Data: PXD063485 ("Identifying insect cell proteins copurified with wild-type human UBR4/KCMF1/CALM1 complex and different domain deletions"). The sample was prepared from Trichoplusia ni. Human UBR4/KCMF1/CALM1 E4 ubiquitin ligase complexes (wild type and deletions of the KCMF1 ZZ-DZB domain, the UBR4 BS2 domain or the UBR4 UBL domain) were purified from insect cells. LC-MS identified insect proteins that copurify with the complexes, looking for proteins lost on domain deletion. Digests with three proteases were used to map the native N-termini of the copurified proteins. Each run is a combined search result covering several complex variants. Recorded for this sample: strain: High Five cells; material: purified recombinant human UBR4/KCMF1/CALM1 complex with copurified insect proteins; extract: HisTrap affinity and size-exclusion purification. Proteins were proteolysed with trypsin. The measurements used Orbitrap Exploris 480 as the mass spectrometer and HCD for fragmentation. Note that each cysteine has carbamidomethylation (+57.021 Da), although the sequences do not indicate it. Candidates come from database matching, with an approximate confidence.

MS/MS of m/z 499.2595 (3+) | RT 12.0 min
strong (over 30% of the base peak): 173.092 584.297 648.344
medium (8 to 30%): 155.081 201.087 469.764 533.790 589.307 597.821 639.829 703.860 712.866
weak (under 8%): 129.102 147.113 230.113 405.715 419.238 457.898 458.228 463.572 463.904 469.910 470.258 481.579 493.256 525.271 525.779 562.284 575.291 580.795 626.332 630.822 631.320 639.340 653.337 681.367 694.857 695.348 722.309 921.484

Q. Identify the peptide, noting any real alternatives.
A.
#1 AETQQTRYSQRK (0.99)

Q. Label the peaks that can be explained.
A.
129.102  y1-18
147.113  y1
173.092  a2
201.087  b2
230.113  int TQ
419.238  y6(2+)
469.764  y7(2+)
493.256  prec-18(3+)
533.790  y8(2+)
589.307  y9-17(2+)
597.821  y9(2+)
639.340  y10-18(2+)
639.829  y10-17(2+)
648.344  y10(2+)
681.367  y5
703.860  y11-18(2+)
712.866  y11(2+)
921.484  y7-17

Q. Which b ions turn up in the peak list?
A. b2.

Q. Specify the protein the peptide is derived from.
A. Small ribosomal subunit protein mS31 (LOC113501796, A0A7E5WDV3), residues 172 to 183.

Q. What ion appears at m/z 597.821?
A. m/z 597.821: y9(2+), the last 9 residues (QQTRYSQRK), charge 2+.

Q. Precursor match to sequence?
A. A theoretical m/z of 499.2586 puts the error at +1.8 ppm.